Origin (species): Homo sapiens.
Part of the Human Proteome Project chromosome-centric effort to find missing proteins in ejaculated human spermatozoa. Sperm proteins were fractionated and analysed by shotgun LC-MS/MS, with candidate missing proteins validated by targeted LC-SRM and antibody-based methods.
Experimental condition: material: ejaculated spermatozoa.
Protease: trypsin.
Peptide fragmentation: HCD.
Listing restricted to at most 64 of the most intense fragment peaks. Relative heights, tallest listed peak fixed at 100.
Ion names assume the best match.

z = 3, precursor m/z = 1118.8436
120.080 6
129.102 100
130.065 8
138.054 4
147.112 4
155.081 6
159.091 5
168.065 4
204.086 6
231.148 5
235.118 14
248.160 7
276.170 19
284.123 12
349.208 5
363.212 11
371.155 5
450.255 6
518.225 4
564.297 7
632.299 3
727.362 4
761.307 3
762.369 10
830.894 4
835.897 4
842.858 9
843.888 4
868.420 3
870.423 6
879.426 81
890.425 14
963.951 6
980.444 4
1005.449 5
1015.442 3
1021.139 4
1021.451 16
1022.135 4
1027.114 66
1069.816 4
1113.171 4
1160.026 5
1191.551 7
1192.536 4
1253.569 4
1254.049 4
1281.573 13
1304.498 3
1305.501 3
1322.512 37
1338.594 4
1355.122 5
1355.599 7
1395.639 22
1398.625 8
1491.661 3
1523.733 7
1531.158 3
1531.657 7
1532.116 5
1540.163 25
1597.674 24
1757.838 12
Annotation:
* 147.112 = y1 +K
* 248.160 = y2 +T
* 349.208 = y3 +T
* 450.255 = y4 +T
* 564.297 = y5 +N
* 727.362 = y6 +Y
* 890.425 = y7 +Y
* 1005.449 = y8 +D
* 1191.551 = y10 +SV
* 1395.639 = y12 +GF
* 1523.733 = y13 +K
* 762.369 = y13^2
* 830.894 = y14^2 +H
* 1757.838 = y15 +P
* 879.426 = y15^2
* 1160.026 = y21^2
* 1281.573 = y24^2 +GGE
* 1398.625 = y26^2 +SF
* 1491.661 = y28^2 +GE
* 1069.816 = y30^3 +KP
* 276.170 = b2 +FK
* 1338.594 = b13
* 1597.674 = b16 +SGD
* 980.444 = b19^2 +PHK
* 129.102 = y1-H2O
* 870.423 = y15-H2O^2
* 1531.657 = y29-NH3^2
* 1113.171 = precursor-NH3^3
* 155.081 = internal PG
* 235.118 = internal PH
* 284.123 = internal PGE
* 363.212 = internal PHK
* 371.155 = internal PGES
* 518.225 = internal PGESF
* 120.080 = Imm-F
Match: FKPGESFGGETSNSGDPHKGFSVDYYNTTTK
Match probability: 99%
Mods: none
Formula: C148H212N38O52
Share of listed intensity explained: 64%
Backbone bonds with an ion: 20 of 30
Species: Homo sapiens
Precursor neutral mass: 3353.509 Da
Stretches of unproven order: G4-E5, S6-F7, G8-E10, T11-N13, S14-D16, G20-F21, S22-V23